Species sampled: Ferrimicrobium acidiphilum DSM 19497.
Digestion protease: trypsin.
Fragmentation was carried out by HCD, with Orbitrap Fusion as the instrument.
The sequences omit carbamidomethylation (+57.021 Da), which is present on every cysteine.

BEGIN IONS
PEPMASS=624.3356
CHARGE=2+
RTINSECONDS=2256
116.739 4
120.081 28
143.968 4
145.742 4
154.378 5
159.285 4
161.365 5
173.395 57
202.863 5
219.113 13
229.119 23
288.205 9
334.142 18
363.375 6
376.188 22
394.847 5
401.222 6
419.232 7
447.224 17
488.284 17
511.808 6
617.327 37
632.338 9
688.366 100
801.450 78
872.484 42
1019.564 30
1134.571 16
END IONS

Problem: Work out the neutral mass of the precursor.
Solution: A neutral mass of 1246.657 Da follows from (m/z − 1.00728) × 2.

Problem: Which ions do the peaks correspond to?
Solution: Imm-F at 120.081, internal-FA at 219.113, b2 at 229.119, y2 at 288.205, internal-DFA at 334.142, b3 at 376.188, y7²⁺ at 401.222, a4 at 419.232, b4 at 447.224, y4 at 488.284, y5 at 617.327, y6 at 688.366, y7 at 801.450, y8 at 872.484, y9 at 1019.564, y10 at 1134.571

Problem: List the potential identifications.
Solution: LDFALAEAELR (prob. 0.99)

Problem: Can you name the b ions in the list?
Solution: b2, b3 and b4.